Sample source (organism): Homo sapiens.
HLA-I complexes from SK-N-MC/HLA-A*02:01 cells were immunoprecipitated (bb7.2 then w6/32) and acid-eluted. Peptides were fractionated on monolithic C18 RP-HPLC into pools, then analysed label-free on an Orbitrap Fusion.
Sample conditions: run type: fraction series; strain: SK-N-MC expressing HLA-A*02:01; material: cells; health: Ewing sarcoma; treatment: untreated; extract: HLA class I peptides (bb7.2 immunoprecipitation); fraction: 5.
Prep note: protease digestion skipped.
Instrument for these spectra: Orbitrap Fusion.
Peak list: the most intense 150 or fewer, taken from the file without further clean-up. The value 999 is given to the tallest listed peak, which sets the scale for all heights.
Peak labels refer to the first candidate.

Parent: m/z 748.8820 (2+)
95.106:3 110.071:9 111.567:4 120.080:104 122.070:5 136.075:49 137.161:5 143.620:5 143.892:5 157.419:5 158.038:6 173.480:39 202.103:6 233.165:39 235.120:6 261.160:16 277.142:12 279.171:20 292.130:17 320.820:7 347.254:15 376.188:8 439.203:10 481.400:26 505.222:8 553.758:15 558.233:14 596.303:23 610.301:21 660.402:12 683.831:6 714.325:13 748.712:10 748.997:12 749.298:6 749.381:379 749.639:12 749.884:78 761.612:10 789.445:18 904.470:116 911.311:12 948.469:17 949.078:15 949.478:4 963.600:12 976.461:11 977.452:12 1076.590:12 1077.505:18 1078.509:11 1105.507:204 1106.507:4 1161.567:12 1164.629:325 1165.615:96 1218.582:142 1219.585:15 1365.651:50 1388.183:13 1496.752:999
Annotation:
imm(H): 110.07
imm(F): 120.08
imm(Y): 136.08
y2-H2O+: 261.16
y2+: 279.17
b3+: 292.13
b7++: 439.20
b5+: 558.23
b6+: 714.33
a8+: 948.47
a8+ M+1: 949.48
b8+: 976.46
y8+: 1076.59
a9+: 1077.51
a9+ M+1: 1078.51
b9+: 1105.51
b9+ M+1: 1106.51
b10+: 1218.58
b10+ M+1: 1219.59
b11+: 1365.65
parent+: 1496.75
Match: GAYEHRYVELFL, probability 0.99
Mods: none; Elemental formula: C71H101N17O19; Calculated monoisotopic mass: 1495.7460 Da; Bond coverage: 9 of 11; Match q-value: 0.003; Precursor neutral mass: 1495.749 Da